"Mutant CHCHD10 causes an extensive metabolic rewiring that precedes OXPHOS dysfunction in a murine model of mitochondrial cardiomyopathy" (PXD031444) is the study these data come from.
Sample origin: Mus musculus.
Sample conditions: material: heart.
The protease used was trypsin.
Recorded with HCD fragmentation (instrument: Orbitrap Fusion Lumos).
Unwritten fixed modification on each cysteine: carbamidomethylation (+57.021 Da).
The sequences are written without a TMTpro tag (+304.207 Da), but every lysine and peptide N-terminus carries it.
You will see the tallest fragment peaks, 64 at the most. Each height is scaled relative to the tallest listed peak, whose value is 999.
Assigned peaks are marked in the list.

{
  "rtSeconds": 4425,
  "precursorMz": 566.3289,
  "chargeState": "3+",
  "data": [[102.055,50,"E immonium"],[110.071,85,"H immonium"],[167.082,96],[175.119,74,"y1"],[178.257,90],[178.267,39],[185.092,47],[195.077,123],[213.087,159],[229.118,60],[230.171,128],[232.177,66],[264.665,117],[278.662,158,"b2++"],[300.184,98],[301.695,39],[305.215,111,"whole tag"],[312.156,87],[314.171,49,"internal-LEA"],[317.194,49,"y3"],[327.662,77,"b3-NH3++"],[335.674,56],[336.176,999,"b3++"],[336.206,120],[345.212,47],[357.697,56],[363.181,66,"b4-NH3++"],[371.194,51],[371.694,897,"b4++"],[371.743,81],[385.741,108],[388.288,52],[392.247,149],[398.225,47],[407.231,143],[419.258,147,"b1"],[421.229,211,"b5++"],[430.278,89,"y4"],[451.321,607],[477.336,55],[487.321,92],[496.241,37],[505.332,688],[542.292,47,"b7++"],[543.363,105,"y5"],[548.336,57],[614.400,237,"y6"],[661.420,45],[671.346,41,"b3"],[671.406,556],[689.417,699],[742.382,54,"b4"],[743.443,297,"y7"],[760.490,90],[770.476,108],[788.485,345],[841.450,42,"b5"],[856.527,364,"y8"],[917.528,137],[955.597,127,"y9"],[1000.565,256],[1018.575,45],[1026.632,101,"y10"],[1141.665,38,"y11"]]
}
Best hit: NHDAVLEALLAAR, 0.99
PTMs: only the fixed ones
Formula: C68[13C]7H126N20[15N]2O22
Monoisotopic mass: 1695.9593 Da
Precursor error: +3.3 ppm
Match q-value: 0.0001
Protein: Ankyrin repeat and SOCS box protein 2 (Asb2, Q8K0L0)
Residues: 380-392
Species: Mus musculus
Observed mass: 1695.965 Da